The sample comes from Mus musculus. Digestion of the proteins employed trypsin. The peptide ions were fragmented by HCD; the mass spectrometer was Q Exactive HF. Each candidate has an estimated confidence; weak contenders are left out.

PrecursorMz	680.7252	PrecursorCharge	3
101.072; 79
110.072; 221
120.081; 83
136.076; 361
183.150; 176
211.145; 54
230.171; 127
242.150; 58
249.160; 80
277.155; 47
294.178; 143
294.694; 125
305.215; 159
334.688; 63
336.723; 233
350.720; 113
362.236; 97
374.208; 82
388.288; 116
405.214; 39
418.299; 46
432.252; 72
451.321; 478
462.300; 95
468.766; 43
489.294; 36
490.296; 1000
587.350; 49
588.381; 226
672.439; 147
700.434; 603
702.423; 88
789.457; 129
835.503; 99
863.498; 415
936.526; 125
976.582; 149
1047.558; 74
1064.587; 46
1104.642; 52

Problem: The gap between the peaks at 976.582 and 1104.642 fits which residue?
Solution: The difference is 128.060, which corresponds to glutamine (Q), residue mass 128.059.

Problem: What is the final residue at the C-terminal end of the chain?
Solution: Lysine [K].

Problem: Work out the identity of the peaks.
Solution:
101.072	Q immonium
110.072	H immonium
120.081	F immonium
136.076	Y immonium
183.150	int. PI-CO
211.145	int. PI
242.150	int. IQ
249.160	int. IY-CO
277.155	int. IY
294.694	y2++
305.215	tag ion
362.236	b1
374.208	int. PIY
405.214	int. YIQ
451.321	y1
462.300	a2
468.766	y5++
490.296	b2
587.350	b3
588.381	y2
672.439	a4
700.434	b4
702.423	y3
789.457	y4
835.503	a5
863.498	b5
936.526	y5
976.582	b6
1047.558	y6-NH3
1064.587	y6
1104.642	b7

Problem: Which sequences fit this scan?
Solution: [+304.2071]-GQPIYIQFSNHK[+304.2071]
Confidence: firm

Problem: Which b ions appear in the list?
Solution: b1, b2, b3, b4, b5, b6 and b7.

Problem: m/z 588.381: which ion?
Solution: m/z 588.381 = y2; the last 2 residues (HK), charge 1+.

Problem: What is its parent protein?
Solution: Polypyrimidine tract-binding protein 1 (Ptbp1, P17225), residues 122 to 133.